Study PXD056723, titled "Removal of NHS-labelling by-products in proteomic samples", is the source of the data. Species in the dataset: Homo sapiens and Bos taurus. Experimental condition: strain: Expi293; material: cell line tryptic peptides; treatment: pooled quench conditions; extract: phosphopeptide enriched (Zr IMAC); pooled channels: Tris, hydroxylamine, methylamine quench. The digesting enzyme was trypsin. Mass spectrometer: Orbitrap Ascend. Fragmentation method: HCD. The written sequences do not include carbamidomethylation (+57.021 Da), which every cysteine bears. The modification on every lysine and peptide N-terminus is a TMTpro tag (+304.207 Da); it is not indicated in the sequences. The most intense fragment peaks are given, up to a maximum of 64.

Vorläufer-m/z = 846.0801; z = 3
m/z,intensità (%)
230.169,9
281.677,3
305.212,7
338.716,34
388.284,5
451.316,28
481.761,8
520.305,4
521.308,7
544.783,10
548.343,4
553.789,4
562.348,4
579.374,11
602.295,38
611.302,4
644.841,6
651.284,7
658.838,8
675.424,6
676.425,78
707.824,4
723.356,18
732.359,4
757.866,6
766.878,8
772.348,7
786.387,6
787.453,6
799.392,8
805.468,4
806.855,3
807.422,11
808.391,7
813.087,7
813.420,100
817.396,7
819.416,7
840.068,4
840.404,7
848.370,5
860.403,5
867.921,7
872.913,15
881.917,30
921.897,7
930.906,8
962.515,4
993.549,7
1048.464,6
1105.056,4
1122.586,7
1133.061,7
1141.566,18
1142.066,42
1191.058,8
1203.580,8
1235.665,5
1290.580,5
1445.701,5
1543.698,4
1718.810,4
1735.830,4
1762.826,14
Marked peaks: 451.316: y1 +K; 579.374: y2 +Q; 676.425: y3 +P; 338.716: y3^2; 805.468: y4 +E; 993.549: y6 +ST; 1122.586: y7 +E; 1235.665: y8 +I; 548.343: b2 +SR; 962.515: b6; 481.761: b6^2; 651.284: b9^2 +GS[+79.9663]D; 707.824: b10^2 +I; 772.348: b11^2 +E; 930.906: b14^2 +STE; 562.348: y2-NH3; 281.677: y2-NH3^2; 787.453: y4-H2O; 544.783: b8-H3PO4^2; 1203.580: b9-H3PO4; 602.295: b9-H3PO4^2; 658.838: b10-H3PO4^2; 1445.701: b11-H3PO4; 723.356: b11-H3PO4^2; 766.878: b12-H3PO4^2; 806.855: b12-H2O^2; 817.396: b13-H3PO4^2; 1762.826: b14-H3PO4; 881.917: b14-H3PO4^2; 921.897: b14-H2O^2; 813.420: parent-H3PO4^3; 840.068: parent-H2O^3; 840.404: parent-NH3^3; 305.212: tag ion
Candidate sequences:
  SRPTSEGS[+79.9663]DIESTEPQK [near certain, 98%]
Mods: phosphorylation on S8; Bond coverage: 9 of 16; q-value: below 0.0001; Measured neutral mass: 2535.218 Da